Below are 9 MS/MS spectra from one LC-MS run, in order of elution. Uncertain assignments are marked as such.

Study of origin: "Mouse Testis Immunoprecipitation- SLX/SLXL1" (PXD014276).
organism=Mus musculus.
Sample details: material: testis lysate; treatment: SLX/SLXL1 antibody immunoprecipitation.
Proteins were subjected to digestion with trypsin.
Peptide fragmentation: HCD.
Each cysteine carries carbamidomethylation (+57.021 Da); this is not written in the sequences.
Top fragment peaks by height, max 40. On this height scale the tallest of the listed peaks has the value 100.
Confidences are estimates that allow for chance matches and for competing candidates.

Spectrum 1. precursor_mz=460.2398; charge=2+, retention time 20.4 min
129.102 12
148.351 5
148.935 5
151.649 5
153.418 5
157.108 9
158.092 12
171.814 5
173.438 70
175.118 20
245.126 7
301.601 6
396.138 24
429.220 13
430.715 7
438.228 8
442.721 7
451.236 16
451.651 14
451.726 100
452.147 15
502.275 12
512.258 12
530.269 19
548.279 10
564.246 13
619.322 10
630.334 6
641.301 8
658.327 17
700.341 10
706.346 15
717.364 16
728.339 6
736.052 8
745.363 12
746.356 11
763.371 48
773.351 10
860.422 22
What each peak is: 157.11 -> y1-H2O, 158.09 -> y1-NH3, 175.12 -> y1, 245.13 -> y2-NH3, 429.22 -> b5, 451.24 -> prec-H2O²⁺, 451.73 -> prec-NH3²⁺, 502.28 -> a6, 512.26 -> b6-H2O, 530.27 -> b6, 548.28 -> y5, 619.32 -> y6, 630.33 -> a7, 641.30 -> b7-NH3, 658.33 -> b7, 706.35 -> y7, 717.36 -> a8, 728.34 -> b8-NH3, 745.36 -> b8, 746.36 -> y8-NH3, 763.37 -> y8
Proposed peptide: RGSAGTQSR
Reliability: 0.99
Competing matches: -
Formula: C34H62N16O14
Precursor mass error: +2.1 ppm
Measured neutral mass: 918.465 Da
Residues the ladder does not order: none

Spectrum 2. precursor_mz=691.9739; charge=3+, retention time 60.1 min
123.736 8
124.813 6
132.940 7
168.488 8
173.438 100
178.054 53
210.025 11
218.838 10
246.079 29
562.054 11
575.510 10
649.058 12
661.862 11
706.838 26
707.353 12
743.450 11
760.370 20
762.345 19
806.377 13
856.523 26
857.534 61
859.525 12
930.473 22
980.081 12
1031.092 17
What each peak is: 706.84 -> y13²⁺, 760.37 -> y7, 762.35 -> y14-NH3²⁺, 806.38 -> y15²⁺, 930.47 -> y9
Proposed peptide: GASCSAQGFDYGLGNNKGDR
Reliability: 0.60
Competing matches: another sequence or form (0.40)
Measured neutral mass: 2072.900 Da

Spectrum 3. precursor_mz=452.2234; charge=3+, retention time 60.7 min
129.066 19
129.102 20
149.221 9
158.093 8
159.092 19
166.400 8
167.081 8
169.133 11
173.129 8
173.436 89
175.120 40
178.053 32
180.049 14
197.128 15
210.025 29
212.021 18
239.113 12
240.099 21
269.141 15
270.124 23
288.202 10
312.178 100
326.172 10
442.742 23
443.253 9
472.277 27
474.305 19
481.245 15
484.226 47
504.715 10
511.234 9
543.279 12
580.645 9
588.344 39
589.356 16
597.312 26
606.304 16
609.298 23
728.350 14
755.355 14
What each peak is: 158.09 -> y1-NH3, 175.12 -> y1, 239.11 -> b2-H2O, 240.10 -> b2-NH3, 312.18 -> y2, 481.25 -> b4-H2O, 484.23 -> y4, 597.31 -> y5, 609.30 -> b5-H2O, 728.35 -> y6
Proposed peptide: QQLEQMLGDHR
Reliability: 0.99
Competing matches: -
Formula: C55H91N19O19S
Precursor mass error: +1.8 ppm
Measured neutral mass: 1353.648 Da
Residues the ladder does not order: Q1-Q5, G8-D9

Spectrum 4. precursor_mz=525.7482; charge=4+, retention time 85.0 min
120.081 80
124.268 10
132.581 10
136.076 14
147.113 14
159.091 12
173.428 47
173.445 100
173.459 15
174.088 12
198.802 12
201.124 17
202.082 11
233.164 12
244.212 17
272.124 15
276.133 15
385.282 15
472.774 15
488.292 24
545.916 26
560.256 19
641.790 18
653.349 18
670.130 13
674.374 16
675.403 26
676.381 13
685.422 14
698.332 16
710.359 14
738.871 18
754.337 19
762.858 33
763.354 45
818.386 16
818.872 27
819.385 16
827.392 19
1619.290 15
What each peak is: 120.08 -> imm(F), 136.08 -> imm(Y), 147.11 -> y1, 174.09 -> a2, 202.08 -> b2, 560.26 -> y8²⁺, 641.79 -> y9²⁺, 698.33 -> y10²⁺, 754.34 -> y11-NH3²⁺, 762.86 -> y11²⁺, 763.35 -> y11²⁺ iso1
Proposed peptide: NSVFQEIYHEREEYEK
Reliability: 0.90
Competing matches: -
Formula: C93H134N24O32
Precursor mass error: +1.9 ppm
Measured neutral mass: 2098.964 Da
Residues the ladder does not order: N1-S2, V3-Q5, H9-E15

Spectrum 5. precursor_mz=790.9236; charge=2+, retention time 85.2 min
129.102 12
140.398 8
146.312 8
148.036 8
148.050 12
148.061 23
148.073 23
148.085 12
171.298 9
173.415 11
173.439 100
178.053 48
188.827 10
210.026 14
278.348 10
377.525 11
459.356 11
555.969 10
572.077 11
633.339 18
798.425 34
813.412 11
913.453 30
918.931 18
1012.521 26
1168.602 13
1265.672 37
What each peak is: 633.34 -> y13²⁺, 798.43 -> y8, 913.45 -> y9, 1012.52 -> y10, 1168.60 -> y12, 1265.67 -> y13
Proposed peptide: TTLPGVVDGANNPGIR
Reliability: 0.90
Competing matches: -
Formula: C67H113N21O23
Precursor mass error: +0.5 ppm
Measured neutral mass: 1579.833 Da
Residues the ladder does not order: T1-L3, G5-V6, G9-R16

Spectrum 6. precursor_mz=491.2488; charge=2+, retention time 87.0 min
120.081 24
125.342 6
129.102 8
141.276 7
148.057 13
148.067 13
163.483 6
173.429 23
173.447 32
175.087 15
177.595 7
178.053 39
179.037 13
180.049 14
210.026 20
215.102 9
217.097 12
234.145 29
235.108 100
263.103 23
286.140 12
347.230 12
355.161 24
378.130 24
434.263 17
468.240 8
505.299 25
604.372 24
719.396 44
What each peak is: 120.08 -> imm(F), 129.10 -> y1-H2O, 215.10 -> internal DV, 234.15 -> y2, 235.11 -> a2, 263.10 -> b2, 286.14 -> internal DVA, 347.23 -> y3, 378.13 -> b3, 434.26 -> y4, 505.30 -> y5, 604.37 -> y6, 719.40 -> y7
Proposed peptide: DFDVASISK
Reliability: 0.99
Competing matches: -
Formula: C43H68N10O16
Precursor mass error: +1.6 ppm
Measured neutral mass: 980.483 Da
Residues the ladder does not order: D1-F2, S8-K9

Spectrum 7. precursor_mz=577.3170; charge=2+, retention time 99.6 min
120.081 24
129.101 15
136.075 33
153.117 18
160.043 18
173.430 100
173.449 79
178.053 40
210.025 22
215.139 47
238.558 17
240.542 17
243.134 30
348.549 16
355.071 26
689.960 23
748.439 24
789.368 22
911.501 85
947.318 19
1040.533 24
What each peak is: 120.08 -> imm(F), 129.10 -> y1-H2O, 136.08 -> imm(Y), 215.14 -> a2, 243.13 -> b2, 748.44 -> y6, 911.50 -> y7, 1040.53 -> y8
Proposed peptide: LEYNFQVLK
Reliability: 0.90
Competing matches: -
Formula: C55H84N12O15
Precursor mass error: +1.3 ppm
Measured neutral mass: 1152.619 Da
Residues the ladder does not order: N4-K9

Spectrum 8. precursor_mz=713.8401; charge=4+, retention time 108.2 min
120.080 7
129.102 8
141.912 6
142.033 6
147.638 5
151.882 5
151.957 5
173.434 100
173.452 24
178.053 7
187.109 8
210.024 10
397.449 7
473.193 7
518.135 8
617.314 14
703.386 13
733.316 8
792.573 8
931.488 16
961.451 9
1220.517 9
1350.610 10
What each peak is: 120.08 -> imm(F), 129.10 -> y1-H2O, 473.19 -> internal DLED, 617.31 -> y5, 703.39 -> b6, 733.32 -> y12²⁺, 931.49 -> b8, 961.45 -> y16²⁺, 1350.61 -> y11
Proposed peptide: VKVDNFLDLEDVDMEEESKPQMNK
Reliability: 0.60
Competing matches: another sequence or form (0.40)
Measured neutral mass: 2851.331 Da

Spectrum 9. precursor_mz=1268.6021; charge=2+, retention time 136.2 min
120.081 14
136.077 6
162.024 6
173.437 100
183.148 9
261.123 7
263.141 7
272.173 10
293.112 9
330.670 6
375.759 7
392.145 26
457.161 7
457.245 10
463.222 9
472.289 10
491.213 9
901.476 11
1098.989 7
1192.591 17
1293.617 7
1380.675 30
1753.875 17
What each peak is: 120.08 -> imm(F), 136.08 -> imm(Y), 261.12 -> internal PY, 263.14 -> internal VY, 272.17 -> y2, 293.11 -> internal YE, 392.15 -> b3, 463.22 -> a4, 472.29 -> y4, 491.21 -> b4, 901.48 -> y8, 1192.59 -> y11, 1380.68 -> y13, 1753.88 -> y16
Proposed peptide: FEDVYEPYISTGSFSINDLSPR
Reliability: 0.90
Competing matches: -
Formula: C115H166N26O39
Precursor mass error: +3.6 ppm
Measured neutral mass: 2535.190 Da
Residues the ladder does not order: F1-D3, Y5-E6, P7-I9, S10-T11, G12-F14, S15-D18, L19-S20, P21-R22